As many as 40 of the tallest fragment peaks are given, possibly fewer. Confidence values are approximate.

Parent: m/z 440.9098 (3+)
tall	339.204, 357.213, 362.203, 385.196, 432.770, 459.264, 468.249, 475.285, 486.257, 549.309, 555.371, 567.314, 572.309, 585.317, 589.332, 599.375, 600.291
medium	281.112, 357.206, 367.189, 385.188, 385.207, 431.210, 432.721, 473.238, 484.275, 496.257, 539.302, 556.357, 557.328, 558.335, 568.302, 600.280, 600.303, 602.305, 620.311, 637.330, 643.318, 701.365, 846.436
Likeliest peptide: EKVEVFNIGTGK
Confidence in the match: 0.99
Elemental formula: C59H97N15O19
Explained intensity: 47%
Bonds covered: 6 of 11
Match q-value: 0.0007
Source protein: UDP-glucose 4-epimerase (galE, A0A5C6KWG7)
Measured neutral mass: 1319.708 Da
Order not fixed by the main ion series: E1-V3, G9-K12
Peak labels:
y(4)	362.203
y(5)	475.285
y(6)	589.332
b(3)	357.213
b(4)	486.257
b(5)	585.317
b(7)	846.436
y(6)-NH3	572.309
b(3)-H2O	339.204
b(4)-H2O	468.249
b(5)-H2O	567.314
b(5)-NH3	568.302
a(5)	557.328

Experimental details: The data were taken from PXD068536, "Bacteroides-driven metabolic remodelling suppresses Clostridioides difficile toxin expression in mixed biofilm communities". The sample analysed here came from Phocaeicola dorei CL02T00C15. The sample: strain: CL02T00C15; medium: SAB+ broth. Proteolysis: trypsin. Acquisition was done on timsTOF Pro.